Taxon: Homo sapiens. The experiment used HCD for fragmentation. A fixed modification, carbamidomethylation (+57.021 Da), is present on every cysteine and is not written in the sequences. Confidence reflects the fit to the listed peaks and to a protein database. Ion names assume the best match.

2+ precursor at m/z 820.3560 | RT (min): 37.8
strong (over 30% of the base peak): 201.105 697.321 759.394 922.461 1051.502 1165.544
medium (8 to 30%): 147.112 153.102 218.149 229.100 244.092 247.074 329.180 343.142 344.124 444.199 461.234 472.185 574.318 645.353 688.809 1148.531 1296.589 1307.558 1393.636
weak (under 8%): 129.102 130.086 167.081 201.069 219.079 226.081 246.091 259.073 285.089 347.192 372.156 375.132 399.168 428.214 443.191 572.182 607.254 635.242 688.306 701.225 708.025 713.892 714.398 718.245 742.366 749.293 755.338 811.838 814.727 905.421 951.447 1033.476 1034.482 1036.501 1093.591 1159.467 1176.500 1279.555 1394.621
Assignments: {"y1 +K": 147.112, "y2 +A": 218.149, "y3 +E": 347.192, "y4 +N": 461.234, "y5 +L": 574.318, "y6 +A": 645.353, "y7 +N": 759.394, "y8 +Y": 922.461, "y9 +E": 1051.502, "y10 +N": 1165.544, "y11 +M": 1296.589, "y12 +P": 1393.636, "y12++": 697.321, "b2 +MD": 247.074, "b3 +P": 344.124, "b6 +MNE": 718.245, "y1-H2O": 129.102, "y1-NH3": 130.086, "y3-H2O": 329.180, "y7-NH3": 742.366, "y9-NH3": 1034.482, "y11-NH3": 1279.555, "y12-NH3++": 688.809, "b5-NH3": 572.182, "b6-NH3": 701.225, "a2": 219.079, "p-NH3++": 811.838, "PM-CO internal": 201.105, "NE-H2O internal": 226.081, "PM internal": 229.100, "NE internal": 244.092, "MN internal": 246.091, "PMN internal": 343.142, "MNE internal": 375.132, "ALNE internal": 428.214, "PMNE internal": 472.185, "PMNEYN internal": 749.293}
Proposed peptides:
- MDPMNEYNALNEAK (prob. 0.99)
Elemental formula: C68H106N18O25S2
Explained intensity: 81%
Bond coverage: 12 of 13
From protein: 45 kDa calcium-binding protein (SDF4, Q9BRK5)
Taxon: Homo sapiens
Observed mass: 1638.697 Da
Order not shown by the fragments: M1-D2